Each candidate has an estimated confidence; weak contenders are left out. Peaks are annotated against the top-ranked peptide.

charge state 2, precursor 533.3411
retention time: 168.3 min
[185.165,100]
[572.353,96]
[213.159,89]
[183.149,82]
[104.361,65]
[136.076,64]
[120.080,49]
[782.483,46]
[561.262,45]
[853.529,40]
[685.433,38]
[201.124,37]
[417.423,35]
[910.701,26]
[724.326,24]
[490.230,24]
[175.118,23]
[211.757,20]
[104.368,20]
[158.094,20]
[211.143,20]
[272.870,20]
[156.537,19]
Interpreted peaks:
| m/z | ion |
|---|---|
| 175.118 | y1 |
| 572.353 | y6 |
| 685.433 | y7 |
| 782.483 | y8 |
| 853.529 | y9 |
| 213.159 | b2 |
| 158.094 | y1-NH3 |
| 185.165 | a2 |
| 183.149 | int PI-CO |
| 211.143 | int PI |
Peptide matches:
#1 VLAPIGGIIGR - 99%
PTMs: none | Chemical formula: C49H88N14O12 | Precursor mass error: -2.8 ppm | Explained intensity: 55% | Cleavages seen: 5 of 10 | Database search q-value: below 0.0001 | From protein: Acriflavine resistance protein A (acrA, A0ABR4RF11) | Position in protein: 177-187 | Protein's organism: Bordetella bronchiseptica | Observed mass: 1064.668 Da | Stretches of unproven order: V1-L2, G6-G10

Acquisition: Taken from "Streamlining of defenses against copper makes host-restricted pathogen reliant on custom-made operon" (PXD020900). Taxon: Bordetella bronchiseptica. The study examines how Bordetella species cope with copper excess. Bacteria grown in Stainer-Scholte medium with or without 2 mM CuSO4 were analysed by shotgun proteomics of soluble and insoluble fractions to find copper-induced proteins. Sample conditions: material: cells; medium: Stainer-Scholte medium. Proteins were digested with trypsin. Spectra were acquired on Q Exactive.